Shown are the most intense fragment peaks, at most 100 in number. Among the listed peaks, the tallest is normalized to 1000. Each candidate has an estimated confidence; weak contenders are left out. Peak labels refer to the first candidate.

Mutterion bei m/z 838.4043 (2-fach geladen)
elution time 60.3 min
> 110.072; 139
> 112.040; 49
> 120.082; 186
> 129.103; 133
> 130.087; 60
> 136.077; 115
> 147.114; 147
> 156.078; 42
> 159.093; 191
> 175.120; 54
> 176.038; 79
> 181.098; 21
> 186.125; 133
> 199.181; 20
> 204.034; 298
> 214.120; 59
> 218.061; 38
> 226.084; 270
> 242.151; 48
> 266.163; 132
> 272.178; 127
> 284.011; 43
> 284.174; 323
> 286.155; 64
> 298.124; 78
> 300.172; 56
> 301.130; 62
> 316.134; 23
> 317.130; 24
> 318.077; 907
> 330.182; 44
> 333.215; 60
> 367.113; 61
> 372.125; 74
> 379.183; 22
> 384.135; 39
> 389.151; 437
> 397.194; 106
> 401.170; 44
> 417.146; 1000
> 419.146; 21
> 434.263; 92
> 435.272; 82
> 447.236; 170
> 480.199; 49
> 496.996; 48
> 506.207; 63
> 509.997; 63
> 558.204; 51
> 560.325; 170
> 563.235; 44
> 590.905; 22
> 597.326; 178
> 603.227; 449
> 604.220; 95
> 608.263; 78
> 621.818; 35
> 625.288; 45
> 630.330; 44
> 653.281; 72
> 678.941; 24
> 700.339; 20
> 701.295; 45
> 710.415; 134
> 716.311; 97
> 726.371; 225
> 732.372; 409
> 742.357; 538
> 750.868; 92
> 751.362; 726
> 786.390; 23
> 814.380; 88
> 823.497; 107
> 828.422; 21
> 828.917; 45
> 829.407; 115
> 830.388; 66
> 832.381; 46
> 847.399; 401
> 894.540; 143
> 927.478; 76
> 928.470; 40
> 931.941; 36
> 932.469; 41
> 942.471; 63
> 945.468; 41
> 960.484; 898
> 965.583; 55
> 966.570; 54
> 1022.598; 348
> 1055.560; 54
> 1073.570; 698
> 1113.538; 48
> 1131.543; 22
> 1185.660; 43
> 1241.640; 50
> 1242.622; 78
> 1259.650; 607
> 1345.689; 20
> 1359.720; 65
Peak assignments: 147.114 y1, 284.174 y2, 447.236 y3, 560.325 y4, 732.372 y6, 847.399 y7, 960.484 y8, 1073.570 y9, 1259.650 y10, 630.330 y10^2+, 829.407 b6, 129.103 y1-18, 130.087 y1-17, 266.163 y2-18, 942.471 y8-18, 1055.560 y9-18, 1241.640 y10-18, 1242.622 y10-17, 621.818 y10-17^2+, 401.170 internal-LDGD, 110.072 Imm-H, 136.077 Imm-Y, 159.093 Imm-W
Possible peptides:
  [Carbamyl]-C[Carbamidomethyl]NVWILDGDLYHK 0.99
Molecular formula: C75H110N20O22S | Calculated monoisotopic mass: 1674.7824 Da | Precursor error: +6.9 ppm | Explained intensity: 35% | Bond coverage: 9 of 12 | Neutral mass: 1674.794 Da

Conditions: Sample origin: Homo sapiens. Enzymatic digestion was performed using trypsin. Peptides were fragmented with HCD.